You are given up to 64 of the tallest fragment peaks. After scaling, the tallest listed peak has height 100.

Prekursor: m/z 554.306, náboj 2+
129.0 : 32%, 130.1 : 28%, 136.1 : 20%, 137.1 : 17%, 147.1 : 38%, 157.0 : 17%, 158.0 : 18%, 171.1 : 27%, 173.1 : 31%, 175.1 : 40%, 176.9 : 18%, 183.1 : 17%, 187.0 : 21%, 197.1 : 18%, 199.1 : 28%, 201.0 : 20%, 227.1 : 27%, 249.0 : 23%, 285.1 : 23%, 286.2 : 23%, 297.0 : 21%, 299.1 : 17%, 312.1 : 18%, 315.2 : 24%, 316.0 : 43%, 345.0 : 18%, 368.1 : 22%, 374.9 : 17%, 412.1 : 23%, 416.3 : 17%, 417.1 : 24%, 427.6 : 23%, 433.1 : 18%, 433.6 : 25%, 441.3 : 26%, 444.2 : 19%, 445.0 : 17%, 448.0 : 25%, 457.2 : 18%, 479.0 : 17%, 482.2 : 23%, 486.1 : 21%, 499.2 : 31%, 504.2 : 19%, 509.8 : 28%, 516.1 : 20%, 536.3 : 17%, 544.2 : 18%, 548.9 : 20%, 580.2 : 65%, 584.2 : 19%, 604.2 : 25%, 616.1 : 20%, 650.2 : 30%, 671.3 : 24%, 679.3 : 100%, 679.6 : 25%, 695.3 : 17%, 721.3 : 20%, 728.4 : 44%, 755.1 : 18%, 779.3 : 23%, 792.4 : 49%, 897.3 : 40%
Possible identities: {"SDLLVYLER": "99%"}
Formula: C50H82N12O16; Calculated monoisotopic mass: 1106.5972 Da; Intensity explained: 22%; Species: Trichodesmium erythraeum
Peak labels:
679.3 y5+
580.2 y4+
792.4 y6+
316.0 b3+
175.1 y1+
417.1 y3+
136.1 imm Y
158.0 y1-NH3+

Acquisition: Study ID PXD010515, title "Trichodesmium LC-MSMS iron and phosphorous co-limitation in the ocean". Origin (species): Trichodesmium erythraeum IMS101. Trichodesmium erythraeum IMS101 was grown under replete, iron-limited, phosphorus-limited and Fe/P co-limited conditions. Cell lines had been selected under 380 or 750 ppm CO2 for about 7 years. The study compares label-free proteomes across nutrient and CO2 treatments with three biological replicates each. Conditions of this sample: strain: IMS101. The proteins underwent trypsin digestion. The mass spectrometer was Orbitrap Fusion. Expect fragment mass errors of up to 0.5 m/z.